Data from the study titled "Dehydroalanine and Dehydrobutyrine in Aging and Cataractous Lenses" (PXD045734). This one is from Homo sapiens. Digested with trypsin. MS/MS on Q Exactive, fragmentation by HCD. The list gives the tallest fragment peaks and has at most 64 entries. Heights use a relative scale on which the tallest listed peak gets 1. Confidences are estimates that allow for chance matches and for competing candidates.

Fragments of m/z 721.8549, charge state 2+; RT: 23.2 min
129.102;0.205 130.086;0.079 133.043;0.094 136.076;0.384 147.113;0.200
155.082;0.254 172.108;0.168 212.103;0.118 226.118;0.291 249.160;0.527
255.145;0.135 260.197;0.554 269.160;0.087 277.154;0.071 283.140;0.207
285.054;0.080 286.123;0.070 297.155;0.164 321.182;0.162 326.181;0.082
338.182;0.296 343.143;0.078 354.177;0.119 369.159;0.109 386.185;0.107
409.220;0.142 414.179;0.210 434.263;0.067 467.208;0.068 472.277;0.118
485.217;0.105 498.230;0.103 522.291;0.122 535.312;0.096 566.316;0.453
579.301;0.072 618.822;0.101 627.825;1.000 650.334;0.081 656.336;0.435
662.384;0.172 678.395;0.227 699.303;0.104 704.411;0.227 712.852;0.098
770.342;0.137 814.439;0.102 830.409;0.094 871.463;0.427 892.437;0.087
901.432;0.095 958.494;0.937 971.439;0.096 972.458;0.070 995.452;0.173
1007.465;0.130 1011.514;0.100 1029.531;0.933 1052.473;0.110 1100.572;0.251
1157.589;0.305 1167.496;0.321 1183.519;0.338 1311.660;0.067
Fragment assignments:
627.825,y13++
958.494,y9
1029.531,y10
260.197,y2
656.336,y14++
871.463,y8
1183.519,b13
1157.589,y12
226.118,internal-PGA
155.082,internal-GP
1100.572,y11
414.179,b5
283.140,internal-GPGA
129.102,y1-H2O
147.113,y1
297.155,internal-PGAA
212.103,internal-GPG
472.277,y4
386.185,a5
485.217,b6
498.230,internal-ERPN[Deamidated]
814.439,y7
618.822,y13-H2O++
1011.514,y10-H2O
712.852,parent-H2O++
971.439,b11
130.086,y1-NH3
343.143,b4
579.301,y12++
286.123,b3
467.208,b6-H2O
1311.660,y14
What it could be:
1. MGPGAASGGERPN[Deamidated]LK | confident, 98%
Calculated mass: 1441.6984 Da
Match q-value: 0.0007
Residues the ladder does not order: G9-R11, P12-N13